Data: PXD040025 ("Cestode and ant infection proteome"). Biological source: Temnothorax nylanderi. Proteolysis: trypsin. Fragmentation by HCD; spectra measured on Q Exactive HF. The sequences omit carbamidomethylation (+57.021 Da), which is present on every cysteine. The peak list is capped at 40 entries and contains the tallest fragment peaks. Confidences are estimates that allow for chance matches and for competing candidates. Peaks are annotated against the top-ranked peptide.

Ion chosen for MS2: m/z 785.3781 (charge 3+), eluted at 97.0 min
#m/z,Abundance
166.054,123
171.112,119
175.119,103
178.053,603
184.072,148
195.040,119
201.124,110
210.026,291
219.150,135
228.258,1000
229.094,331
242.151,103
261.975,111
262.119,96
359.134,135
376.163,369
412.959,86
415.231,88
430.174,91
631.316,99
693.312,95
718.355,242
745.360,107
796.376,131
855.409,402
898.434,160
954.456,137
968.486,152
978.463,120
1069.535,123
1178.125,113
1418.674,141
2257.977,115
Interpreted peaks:
  175.119 y1
  229.094 b2
  242.151 internal ALG
  359.134 b3-NH3
  376.163 b3
  430.174 b4-NH3
  631.316 y6
  718.355 y7
  745.360 y14²⁺
  855.409 y8
  954.456 y18²⁺
  968.486 y9
  1069.535 y10
  1418.674 y13
ID: NNFALGFTASDFTLHSAVDNGR
Reliability: firm
Modifications: none | Error: +1.6 ppm | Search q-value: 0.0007 | Source protein: Voltage-dependent anion-selective channel-like (LOC112457335, A0A6J1Q596) | Position in protein: 167-188 | Order not shown by the fragments: L5-T8, S10-F12, A17-G21